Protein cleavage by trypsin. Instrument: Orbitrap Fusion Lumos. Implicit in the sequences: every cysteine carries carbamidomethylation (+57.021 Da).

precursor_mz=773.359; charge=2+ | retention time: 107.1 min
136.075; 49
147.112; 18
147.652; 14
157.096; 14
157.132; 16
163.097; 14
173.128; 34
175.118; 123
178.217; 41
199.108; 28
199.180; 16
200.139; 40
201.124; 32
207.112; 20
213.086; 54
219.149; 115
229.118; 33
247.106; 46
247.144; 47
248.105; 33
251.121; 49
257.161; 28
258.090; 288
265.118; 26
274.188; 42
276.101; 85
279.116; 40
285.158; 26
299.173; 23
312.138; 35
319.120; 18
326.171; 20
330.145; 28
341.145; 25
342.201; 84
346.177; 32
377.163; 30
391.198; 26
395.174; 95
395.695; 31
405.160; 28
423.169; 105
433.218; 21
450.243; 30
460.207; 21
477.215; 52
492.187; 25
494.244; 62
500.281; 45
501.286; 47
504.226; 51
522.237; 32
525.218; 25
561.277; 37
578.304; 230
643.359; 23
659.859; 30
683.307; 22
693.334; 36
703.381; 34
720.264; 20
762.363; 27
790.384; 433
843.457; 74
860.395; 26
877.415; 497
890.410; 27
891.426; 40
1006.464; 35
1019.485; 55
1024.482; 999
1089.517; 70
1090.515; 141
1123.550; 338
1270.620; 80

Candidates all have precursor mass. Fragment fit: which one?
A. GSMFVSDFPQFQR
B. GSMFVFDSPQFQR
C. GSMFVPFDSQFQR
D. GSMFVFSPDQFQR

D, GSMFVFSPDQFQR.

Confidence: very high, 99%
Interpreted peaks:
1024.482 y8
877.415 y7
790.384 y6
1123.550 y9
258.090 b3-H2O
578.304 y4
175.118 y1
219.149 FV-CO internal
423.169 b4
395.174 a4
276.101 b3
1270.620 y10
494.244 a5
213.086 PD internal
504.226 b5-H2O
251.121 MF-CO internal
247.144 FV internal
279.116 MF internal
561.277 y4-NH3
693.334 y5
1006.464 y8-H2O
248.105 a3
522.237 b5
395.695 y6^2
450.243 y3
405.160 b4-H2O
860.395 y7-NH3
341.145 PDQ internal
433.218 y3-NH3